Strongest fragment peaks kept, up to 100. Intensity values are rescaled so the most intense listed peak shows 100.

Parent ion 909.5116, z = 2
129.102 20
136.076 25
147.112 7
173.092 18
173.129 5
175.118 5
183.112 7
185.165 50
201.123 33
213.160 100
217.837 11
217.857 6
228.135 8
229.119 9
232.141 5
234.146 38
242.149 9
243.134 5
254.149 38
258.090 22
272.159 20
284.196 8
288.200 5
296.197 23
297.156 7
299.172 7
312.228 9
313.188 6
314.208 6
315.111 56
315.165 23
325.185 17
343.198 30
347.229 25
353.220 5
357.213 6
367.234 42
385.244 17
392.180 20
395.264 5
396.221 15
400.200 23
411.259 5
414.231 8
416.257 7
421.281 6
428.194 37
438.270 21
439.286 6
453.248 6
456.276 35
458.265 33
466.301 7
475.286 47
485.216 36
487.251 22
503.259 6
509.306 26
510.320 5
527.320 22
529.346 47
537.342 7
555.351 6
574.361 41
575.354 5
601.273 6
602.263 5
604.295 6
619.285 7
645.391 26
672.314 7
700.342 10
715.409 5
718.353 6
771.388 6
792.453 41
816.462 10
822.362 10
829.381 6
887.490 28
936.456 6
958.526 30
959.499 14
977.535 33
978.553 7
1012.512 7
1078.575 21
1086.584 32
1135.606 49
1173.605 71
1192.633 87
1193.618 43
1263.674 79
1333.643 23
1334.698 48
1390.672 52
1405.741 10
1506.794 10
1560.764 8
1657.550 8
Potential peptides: {"VLVTAAAGGTGQFAVQLSK": "99%"}
Modifications: none; Formula: C81H136N22O25; Calculated mass: 1817.0047 Da; Error: +2.2 ppm; Share of listed intensity explained: 54%; Bonds covered: 16 of 18; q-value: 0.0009; Measured neutral mass: 1817.009 Da
Interpreted peaks: {"b2+": 213.16, "y12+": 1192.63, "y13+": 1263.67, "b13+": 1173.61, "a2+": 185.17, "y11+": 1135.61, "y14+": 1334.70, "y4+": 475.29, "y7+": 792.45, "y5+": 574.36, "int(VTA-H2O)": 254.15, "y2+": 234.15, "int(VT)": 201.12, "y9+": 977.54, "y4-NH3+": 458.27, "int(VTAA)": 343.20, "y6+": 645.39, "y3+": 347.23, "int(LVT-H2O)": 296.20, "int(TAAA)": 315.17, "y10+": 1078.58, "int(VTA)": 272.16, "y1-H2O+": 129.10, "int(TA)": 173.09, "int(LVTA)": 385.24, "y16+": 1506.79, "y15+": 1405.74, "b3+": 312.23, "int(QL)": 242.15, "int(VQ)": 228.14, "b6-H2O+": 537.34, "int(VT-H2O)": 183.11, "b5-H2O+": 466.30, "y1+": 147.11, "int(AVQ)": 299.17, "int(LVT)": 314.21, "b6+": 555.35, "b4-H2O+": 395.26, "int(VT-CO)": 173.13}

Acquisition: Species of origin: Mus musculus. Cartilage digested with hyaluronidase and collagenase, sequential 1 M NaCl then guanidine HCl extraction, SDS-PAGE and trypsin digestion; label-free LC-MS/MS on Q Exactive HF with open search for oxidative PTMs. Conditions of this sample: strain: C57BL/6; material: knee joint cartilage; health: osteoarthritis (anterior cruciate ligament transection). For digestion, trypsin was used. MS/MS acquired on Q Exactive HF.